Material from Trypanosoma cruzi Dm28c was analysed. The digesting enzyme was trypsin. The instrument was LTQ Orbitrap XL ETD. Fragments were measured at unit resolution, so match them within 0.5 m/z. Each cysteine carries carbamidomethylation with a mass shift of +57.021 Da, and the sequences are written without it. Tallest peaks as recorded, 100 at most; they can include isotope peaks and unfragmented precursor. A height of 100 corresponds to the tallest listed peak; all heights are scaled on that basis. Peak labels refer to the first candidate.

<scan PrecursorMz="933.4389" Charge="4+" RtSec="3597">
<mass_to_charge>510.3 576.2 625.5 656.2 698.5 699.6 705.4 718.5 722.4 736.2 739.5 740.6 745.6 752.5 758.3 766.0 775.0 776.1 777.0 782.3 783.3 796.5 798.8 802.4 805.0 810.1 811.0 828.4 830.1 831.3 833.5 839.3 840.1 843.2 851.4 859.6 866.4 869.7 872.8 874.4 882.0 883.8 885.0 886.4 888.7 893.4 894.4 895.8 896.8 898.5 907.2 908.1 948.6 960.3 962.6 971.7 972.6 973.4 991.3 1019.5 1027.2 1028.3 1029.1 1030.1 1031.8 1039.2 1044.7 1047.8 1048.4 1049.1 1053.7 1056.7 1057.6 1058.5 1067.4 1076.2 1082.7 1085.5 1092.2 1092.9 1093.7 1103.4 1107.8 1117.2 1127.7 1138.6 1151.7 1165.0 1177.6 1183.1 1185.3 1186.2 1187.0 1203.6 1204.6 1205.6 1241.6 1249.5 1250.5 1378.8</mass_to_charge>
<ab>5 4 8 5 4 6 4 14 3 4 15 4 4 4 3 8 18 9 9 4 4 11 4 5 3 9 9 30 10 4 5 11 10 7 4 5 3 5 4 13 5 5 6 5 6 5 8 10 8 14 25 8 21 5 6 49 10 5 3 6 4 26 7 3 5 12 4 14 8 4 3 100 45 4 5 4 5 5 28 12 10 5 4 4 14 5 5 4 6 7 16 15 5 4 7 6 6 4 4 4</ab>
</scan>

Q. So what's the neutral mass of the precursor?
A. Subtract 1.00728 from the m/z and multiply the result by 4: 3729.726 Da.

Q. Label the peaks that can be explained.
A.
1103.4 → y9
907.2 → y15 2+
971.7 → y16 2+
1028.3 → y17 2+
1056.7 → y18 2+
1092.2 → y19 2+
1127.7 → y20 2+
1185.3 → y21 2+
828.4 → y22 3+
576.2 → b5
1249.5 → b11
625.5 → b11 2+
739.5 → b13 2+
775.0 → b14 2+
839.3 → b16 2+
895.8 → b17 2+
1039.2 → b28 3+
830.1 → b16-H2O 2+

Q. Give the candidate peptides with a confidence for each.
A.
  ALEDFKESEEALDAAGIEFNHPVDENNEEVLTR | almost certain

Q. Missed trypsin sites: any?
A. 1 skipped, after K6.